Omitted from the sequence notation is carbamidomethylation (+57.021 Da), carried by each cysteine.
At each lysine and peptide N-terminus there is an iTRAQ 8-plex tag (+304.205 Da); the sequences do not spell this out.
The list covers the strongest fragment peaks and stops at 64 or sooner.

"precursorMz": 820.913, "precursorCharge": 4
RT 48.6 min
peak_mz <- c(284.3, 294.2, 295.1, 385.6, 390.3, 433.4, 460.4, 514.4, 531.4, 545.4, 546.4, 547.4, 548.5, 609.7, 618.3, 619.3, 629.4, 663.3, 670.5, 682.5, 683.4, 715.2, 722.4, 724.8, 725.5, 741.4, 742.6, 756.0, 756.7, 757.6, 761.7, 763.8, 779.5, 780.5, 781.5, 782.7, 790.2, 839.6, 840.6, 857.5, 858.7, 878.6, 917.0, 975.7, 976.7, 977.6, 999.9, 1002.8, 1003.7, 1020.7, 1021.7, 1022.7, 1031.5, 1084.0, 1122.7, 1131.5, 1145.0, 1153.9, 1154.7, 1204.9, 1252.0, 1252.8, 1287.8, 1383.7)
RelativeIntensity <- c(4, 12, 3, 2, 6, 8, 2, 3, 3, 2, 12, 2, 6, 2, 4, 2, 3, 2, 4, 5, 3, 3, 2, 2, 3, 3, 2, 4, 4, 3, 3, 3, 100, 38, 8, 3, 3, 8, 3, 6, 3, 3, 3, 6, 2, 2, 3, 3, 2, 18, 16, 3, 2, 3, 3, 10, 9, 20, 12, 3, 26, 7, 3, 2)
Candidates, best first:
#1 QLPITYPSAEEDLASRDDPVPSAM[+15.9949]TTR	99%
Chemical formula: C133[13C]7H226N37[15N]O50S; Calculated mass: 3279.6236 Da; Share of listed intensity explained: 62%; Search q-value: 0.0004; Protein: Polyhomeotic homolog 3 (Phc3, A0A0G2K2B0); Neutral mass: 3279.623 Da; Residues the ladder does not order: P3-I4, P7-S8, A9-D18, S22-R27
Peak labels: y7 = 779.5; y7 iso1 = 780.5; b20^2+ = 1252.0; b18^2+ = 1153.9; b6 = 1020.7; b2 = 546.4; y21^2+ = 1131.5; b18-18^2+ or b18-17^2+ = 1145.0; b1 = 433.4; b5-18 = 839.6; b5 = 857.5; y9 = 975.7; y6 = 682.5; b4 = 756.7; b4 iso1 = 757.6; b8 = 1204.9; b5 iso1 = 858.7; y8 = 878.6; y9 iso1 = 976.7; b2 iso1 = 547.4

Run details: Sample source (organism): Rattus rattus. Recorded for this sample: material: INS-1E insulinoma cells; strain: INS-1E. The proteins underwent trypsin digestion. The mass spectrometer used was LTQ Orbitrap Velos, with CID as the fragmentation method. MS2 resolution: low (0.5 m/z tolerance).